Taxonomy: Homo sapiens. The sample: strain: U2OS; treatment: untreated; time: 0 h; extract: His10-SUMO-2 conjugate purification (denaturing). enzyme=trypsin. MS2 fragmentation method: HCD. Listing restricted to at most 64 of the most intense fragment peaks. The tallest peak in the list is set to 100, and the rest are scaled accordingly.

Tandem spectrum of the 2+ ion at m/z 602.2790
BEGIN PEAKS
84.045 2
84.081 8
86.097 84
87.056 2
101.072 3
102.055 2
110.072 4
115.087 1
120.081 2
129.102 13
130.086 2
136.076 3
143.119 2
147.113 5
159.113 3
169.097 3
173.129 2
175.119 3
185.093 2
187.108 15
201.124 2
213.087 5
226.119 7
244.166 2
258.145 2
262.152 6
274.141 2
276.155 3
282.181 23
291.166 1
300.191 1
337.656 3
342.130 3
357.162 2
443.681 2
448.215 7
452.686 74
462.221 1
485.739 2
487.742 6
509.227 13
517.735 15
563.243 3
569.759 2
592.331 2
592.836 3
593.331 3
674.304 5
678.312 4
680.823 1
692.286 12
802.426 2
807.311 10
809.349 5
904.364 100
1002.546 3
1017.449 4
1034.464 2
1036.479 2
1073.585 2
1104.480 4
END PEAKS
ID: VSIPDEDGESR - 0.99
Modified residues: none | Formula: C48H78N14O22 | Calculated monoisotopic mass: 1202.5415 Da | Precursor mass error: +1.6 ppm | Cleavages seen: 9 of 10 | Source protein: Uncharacterized protein C14orf93 (C14orf93, Q9H972) | Organism: Homo sapiens | Measured neutral mass: 1202.543 Da
Ions assigned:
175.119: y1
262.152: y2
448.215: y4
563.243: y5
692.286: y6
807.311: y7
904.364: y8
452.686: y8^2
1017.449: y9
509.227: y9^2
1104.480: y10
187.108: b2
300.191: b3
443.681: y8-H2O^2
169.097: b2-H2O
282.181: b3-H2O
159.113: a2
173.129: internal SI-CO
185.093: internal PD-CO
201.124: internal SI
213.087: internal PD
342.130: internal PDE
84.045: immonium E-H2O
86.097: immonium L/I
102.055: immonium E